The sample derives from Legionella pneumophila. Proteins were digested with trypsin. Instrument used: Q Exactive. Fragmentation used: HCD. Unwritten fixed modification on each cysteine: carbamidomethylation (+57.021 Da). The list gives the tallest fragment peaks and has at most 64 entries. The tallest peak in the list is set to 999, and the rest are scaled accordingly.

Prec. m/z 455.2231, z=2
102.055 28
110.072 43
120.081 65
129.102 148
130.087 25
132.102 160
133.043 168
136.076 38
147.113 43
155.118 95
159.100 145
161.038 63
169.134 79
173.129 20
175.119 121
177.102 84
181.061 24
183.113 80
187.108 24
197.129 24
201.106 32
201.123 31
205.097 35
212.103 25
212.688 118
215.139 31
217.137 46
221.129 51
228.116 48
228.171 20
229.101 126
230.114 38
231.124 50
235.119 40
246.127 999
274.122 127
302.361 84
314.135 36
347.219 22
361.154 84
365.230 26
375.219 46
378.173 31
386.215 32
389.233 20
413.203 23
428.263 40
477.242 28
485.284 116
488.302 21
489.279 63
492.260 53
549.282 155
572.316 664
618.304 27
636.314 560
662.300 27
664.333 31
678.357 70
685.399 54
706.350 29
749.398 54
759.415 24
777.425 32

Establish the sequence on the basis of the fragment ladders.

The neutral mass of the precursor (m/z 455.2231, 2+) is 908.432 Da.

In the y series, reading runs from the C-terminus and begins at water plus a proton (19.018):
y1 175.119: +156.101 = R
y? 492.260: +317.141 = an unresolved gap
y? 549.282: +57.022 = G
y? 636.314: +87.032 = S
y? 749.398: +113.084 = L/I
Remaining mass between the last y ion and MH+: 160.04 = C(+57.02)

b series, N-terminal end first, starting from the mass of a proton (1.007):
b2 274.122: +273.115 = possibly C(+57.02) + L/I, or S + W
b3 361.154: +87.032 = S

Result: CLSG<317.141>R, incomplete where a mass is shown. I and L are not distinguished.

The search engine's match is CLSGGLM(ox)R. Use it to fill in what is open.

GLM(ox) weighs 317.141, for the gap of 317.141.
Its calculated mass is 908.421 Da, and the precursor gives 908.432.

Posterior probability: 90%
Ion assignments: 246.127 is a2 | 572.316 is y6-CH4SO | 636.314 is y6 | 133.043 is a1 | 549.282 is y5 | 274.122 is b2 | 175.119 is y1 | 485.284 is y5-CH4SO | 361.154 is b3 | 183.113 is LS-H2O internal | 749.398 is y7 | 685.399 is y7-CH4SO | 492.260 is y4 | 428.263 is y4-CH4SO | 201.123 is LS internal | 618.304 is y6-H2O | 173.129 is LS-CO internal